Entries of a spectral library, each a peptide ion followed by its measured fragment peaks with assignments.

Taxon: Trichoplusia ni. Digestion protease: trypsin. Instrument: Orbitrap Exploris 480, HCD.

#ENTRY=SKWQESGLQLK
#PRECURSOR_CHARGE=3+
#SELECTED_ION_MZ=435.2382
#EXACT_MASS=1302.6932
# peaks
• 129.066 5
• 129.102 100 y1-H2O
• 130.050 3
• 130.065 32
• 130.086 15 y1-NH3
• 132.081 5
• 136.076 4
• 143.118 12 int(GL-CO)
• 147.113 24 y1
• 157.133 4
• 159.092 36 immonium W
• 170.060 22
• 171.113 10 int(GL)
• 187.086 6
• 198.123 5 b2-H2O
• 204.113 8
• 214.155 4 int(LQ-CO)
• 216.134 26 b2
• 224.139 5
• 241.082 5
• 242.150 15 int(LQ)
• 242.186 3 y2-H2O
• 243.129 5
• 251.642 11
• 255.145 5
• 258.145 7 int(SGL)
• 260.197 27 y2
• 298.120 8
• 298.646 4
• 299.171 22 int(GLQ)
• 307.651 5
• 315.145 10 int(WQ)
• 321.649 3 b5-NH3^2
• 327.167 6
• 341.182 4
• 351.167 5
• 369.176 3
• 370.245 18 y3-H2O
• 371.228 21 y3-NH3
• 384.203 3 b3-H2O
• 386.204 12 int(SGLQ)
• 388.256 22 y3
• 402.214 7 b3
• 410.135 4
• 415.248 3
• 419.240 4
• 420.710 8
• 427.162 4
• 443.241 3 y8-NH3^2
• 444.184 3
• 501.339 17 y4
• 513.245 9 b4-NH3
• 530.272 12 b4
• 558.361 54 y5
• 572.283 4 int(KWQE)
• 627.384 4 y6-H2O
• 642.290 4 b5-NH3
• 645.393 47 y6
• 659.314 5 b5
• 756.424 8 y7-H2O
• 774.436 9 y7
• 867.457 7
• 885.471 8 y8-NH3
• 902.497 4 y8
Certainty: 99%

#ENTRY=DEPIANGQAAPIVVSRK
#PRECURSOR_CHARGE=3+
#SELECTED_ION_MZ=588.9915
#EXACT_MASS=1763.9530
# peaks
• 120.081 3
• 129.102 6 y1-H2O
• 147.113 3 y1
• 157.061 3
• 181.061 13
• 183.149 51 int(PI-CO)
• 186.087 6 int(AN)
• 199.071 8
• 211.144 23 int(PI)
• 217.082 45 a2
• 243.109 3 int(ANG)
• 245.077 22 b2
• 257.124 4 int(GQA)
• 282.150 3
• 282.181 8 int(PIA)
• 291.156 9
• 294.695 3 y5^2
• 300.131 5 int(NGQ)
• 326.674 16
• 342.129 9 b3
• 354.139 4
• 362.192 8
• 371.167 5 int(ANGQ)
• 390.245 9 y3
• 396.224 5 int(PIAN)
• 399.763 38 y7^2
• 408.152 3
• 410.719 3
• 425.177 6
• 435.281 3 y8^2
• 442.205 6
• 453.245 3 int(PIANG)
• 455.214 3 b4
• 460.288 4
• 470.271 6
• 489.314 22 y4
• 496.210 4
• 507.635 7 y15^3
• 507.969 8 y15^3 13C
• 563.342 6 y11^2
• 564.278 6
• 581.304 16 int(PIANGQ)
• 620.362 6 y12^2
• 635.315 11
• 647.371 4 y13-NH3^2
• 652.343 16
• 655.880 16 y13^2
• 670.425 9
• 701.467 13 y6
• 706.354 8
• 712.421 6 y14^2
• 723.379 14
• 752.438 3 y15-NH3^2
• 760.949 16 y15^2
• 761.450 17 y15^2 13C
• 781.496 4 y7-NH3
• 798.520 100 y7
• 869.557 21 y8
• 933.515 4
• 940.594 18 y9
• 1068.654 4 y10
• 1125.670 6 y11
• 1239.710 5 y12
• 1310.750 6 y13
Certainty: 99%

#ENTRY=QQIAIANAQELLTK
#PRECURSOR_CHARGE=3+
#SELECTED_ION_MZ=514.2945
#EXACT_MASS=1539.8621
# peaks
• 129.102 26 y1-H2O
• 130.086 34 y1-NH3
• 139.772 10
• 141.066 12
• 146.092 13
• 147.112 53 y1
• 157.134 19 int(IA-CO)
• 185.129 35 int(IA)
• 186.087 40 int(AN)
• 200.103 19 int(AQ)
• 212.103 33
• 230.150 17 y2-H2O
• 239.114 17 b2-H2O
• 240.098 37 b2-NH3
• 243.134 19 int(EL)
• 248.160 86 y2
• 257.124 80 b2
• 258.108 20 int(QE)
• 313.187 13 int(QIA)
• 325.187 31
• 329.146 19 int(AQE)
• 336.825 11
• 352.197 25 b3-H2O
• 353.182 83 b3-NH3
• 357.214 19 y6-H2O^2
• 361.245 49 y3
• 370.209 47 b3
• 371.190 13 int(QEL)
• 423.235 63 b4-H2O
• 424.218 100 b4-NH3
• 441.244 100 b4
• 474.330 44 y4
• 486.322 14
• 509.308 14
• 512.280 19
• 536.320 47 b5-H2O
• 537.302 22 b5-NH3
• 554.330 65 b5
• 561.625 13
• 585.362 21 y5-H2O
• 603.371 94 y5
• 607.363 11 b6-H2O
• 625.369 35 b6
• 713.415 15 y6-H2O
• 714.404 60 y6-NH3
• 731.432 45 y6
• 802.466 36 y7
• 882.454 22
• 916.512 36 y8
• 965.717 11
• 987.549 13 y9
Certainty: 99%

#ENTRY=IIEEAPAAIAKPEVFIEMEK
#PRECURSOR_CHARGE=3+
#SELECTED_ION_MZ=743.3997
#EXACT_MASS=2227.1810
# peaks
• 120.081 7 immonium F
• 129.102 36 y1-H2O
• 130.086 12 y1-NH3
• 136.076 5
• 141.103 5 int(AP-CO)
• 147.113 15 y1
• 155.081 7
• 159.092 11
• 169.097 9 int(AP)
• 185.128 6 int(AI)
• 199.180 100 a2
• 200.139 5 int(AK)
• 204.134 9
• 215.138 7 int(IE-CO)
• 227.175 31 b2
• 240.134 34 int(APA)
• 241.082 5 int(EE-H2O)
• 243.134 12 int(IE)
• 258.145 10 y2-H2O
• 259.092 10 int(EE)
• 276.155 5 y2
• 311.172 9 int(APAA)
• 312.118 5 int(EEA-H2O)
• 325.224 10
• 330.129 13 int(EEA)
• 351.167 5
• 353.218 14 int(PAAI)
• 356.218 5 b3
• 396.261 7
• 407.196 10 y3
• 424.253 14 int(PAAIA)
• 431.261 5
• 536.239 9 y4
• 569.259 8
• 649.326 5 y5
• 673.607 5
• 673.855 8
• 674.108 8
• 682.339 9
• 715.367 6 int(PEVFIE)
• 721.364 6
• 725.341 9
• 752.907 6 y13^2
• 796.394 11 y6
• 817.441 5
• 823.103 9
• 836.953 36 y15^2
• 865.451 6
• 865.788 12
• 872.474 9 y16^2
• 892.799 11
• 898.136 27
• 919.974 7
• 932.475 5
• 937.499 9
• 989.002 5
• 993.014 6
• 1001.517 21 y18^2
• 1121.555 53 y9
• 1249.655 14 y10
• 1320.684 26 y11
• 1433.774 13 y12
• 1504.820 5 y13
• 1673.900 7
Certainty: 99%

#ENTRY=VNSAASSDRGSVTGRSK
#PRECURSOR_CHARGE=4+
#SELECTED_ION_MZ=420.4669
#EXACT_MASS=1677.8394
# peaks
• 127.087 21
• 129.102 36 y1-H2O
• 130.086 10 y1-NH3
• 131.082 34
• 147.113 10 y1
• 157.061 6
• 159.076 20
• 169.097 12
• 174.087 7
• 197.092 10 b2-NH3
• 202.082 9
• 204.134 8
• 214.119 9 b2
• 256.092 6
• 293.641 17
• 327.214 12
• 351.689 11
• 389.563 11
• 389.896 16
• 395.206 7
• 398.251 21
• 400.217 11
• 408.550 8
• 413.895 17
• 414.225 27
• 414.559 34
• 441.293 11
• 447.766 14
• 456.277 6
• 456.781 7
• 466.245 8
• 469.287 32
• 474.272 14 y9^2
• 506.255 7
• 519.792 7
• 527.784 14
• 528.327 6
• 531.785 8 y10^2
• 535.778 6
• 538.310 9
• 542.294 8
• 542.797 9
• 548.315 10 y5
• 554.771 15
• 556.319 31
• 556.790 17
• 564.805 6
• 565.299 46
• 575.301 27 y11^2
• 586.275 16
• 590.289 17
• 603.306 13
• 610.309 9 y12-NH3^2
• 618.818 79 y12^2
• 631.302 7
• 645.331 8 y13-H2O^2
• 645.828 13 y13-NH3^2
• 654.337 100 y13^2
• 672.416 13
• 689.857 29 y14^2
• 702.370 8
• 733.372 8 y15^2
• 738.362 12
• 789.401 9
Certainty: 99%

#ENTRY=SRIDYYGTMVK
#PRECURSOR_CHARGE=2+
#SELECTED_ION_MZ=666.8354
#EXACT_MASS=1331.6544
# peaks
• 120.080 5
• 129.102 65 y1-H2O
• 130.086 60 y1-NH3
• 131.081 4
• 136.076 23 immonium Y
• 141.102 3
• 147.113 100 y1
• 167.092 4
• 183.150 3
• 203.121 7
• 227.114 21 b2-NH3
• 228.170 7 y2-H2O
• 233.094 4 int(TM)
• 244.140 8 b2
• 246.180 46 y2
• 269.269 4
• 290.117 4 int(GTM)
• 321.927 3
• 377.222 11 y3
• 414.204 4
• 428.703 4
• 455.224 4 b4-NH3
• 455.723 8
• 456.224 9
• 464.730 4
• 469.723 7 b8-H2O^2
• 472.250 31 b4
• 478.268 5 y4
• 478.726 12 b8^2
• 485.714 3
• 497.242 8
• 535.291 8 y5
• 607.315 4 a5
• 635.312 19 b5
• 648.823 5
• 657.830 7 parent-H2O^2
• 658.330 9 parent-H2O^2 13C
• 675.368 4
• 770.377 4 a6
• 770.451 12
• 798.377 18 b6
• 827.420 3
• 855.398 41 b7
• 857.489 14
• 861.418 11 y7
• 910.442 3
• 912.422 18
• 914.415 3
• 928.450 21 a8
• 938.436 41 b8-H2O
• 956.323 4
• 956.447 86 b8
• 956.556 6
• 976.444 8 y8
• 1016.471 4
• 1043.462 11
• 1059.493 62 a9
• 1069.475 8 b9-H2O
• 1087.487 93 b9
• 1090.525 4
• 1158.560 44 a10
• 1186.554 31 b10
• 1203.588 5
• 1204.574 7
Certainty: 99%